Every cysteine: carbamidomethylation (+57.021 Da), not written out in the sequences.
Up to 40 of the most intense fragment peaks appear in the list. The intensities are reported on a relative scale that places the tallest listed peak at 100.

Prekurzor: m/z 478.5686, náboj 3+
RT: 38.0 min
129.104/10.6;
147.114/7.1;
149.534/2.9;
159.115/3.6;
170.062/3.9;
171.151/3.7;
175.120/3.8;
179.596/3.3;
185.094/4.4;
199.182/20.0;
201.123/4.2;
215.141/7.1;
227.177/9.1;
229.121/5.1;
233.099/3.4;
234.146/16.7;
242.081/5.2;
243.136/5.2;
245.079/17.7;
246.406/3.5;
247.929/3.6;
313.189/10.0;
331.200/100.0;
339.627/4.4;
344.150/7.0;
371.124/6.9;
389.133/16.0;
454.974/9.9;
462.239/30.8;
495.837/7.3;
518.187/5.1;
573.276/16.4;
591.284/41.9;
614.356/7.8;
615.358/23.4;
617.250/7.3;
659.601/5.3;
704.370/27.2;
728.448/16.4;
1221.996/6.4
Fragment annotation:
y_1 +K 147.114
y_2 +S 234.146
y_3 +P 331.200
y_4 +M 462.239
y_5 +E 591.284
y_6 +L 704.370
b_4 389.133
b_6 +VQ(deam) 617.250
y_1-H2O 129.104
y_3-H2O 313.189
y_5-H2O 573.276
b_3-H2O 242.081
b_4-H2O 371.124
int. PS 185.094
int. IL-CO 199.182
int. EV-CO 201.123
int. Q(deam)I-CO 215.141
int. IL 227.177
int. EV 229.121
int. Q(deam)I 243.136
int. DE 245.079
int. DEV 344.150
Peptide candidates:
  GSDEVQ(deam)ILEMPSK (confidence 99%)
Modified residues: deamidation on Q6; Chemical formula: C60H100N14O24S; Bonds covered: 8 of 12; Protein: Guanine nucleotide-binding protein subunit beta-like protein 1 (GNB1L, Q9BYB4); Location: 136-148; Neutral mass: 1432.684 Da

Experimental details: Source organism: Homo sapiens. Enzymatic digestion was performed using trypsin. For these spectra the fragmentation method was HCD.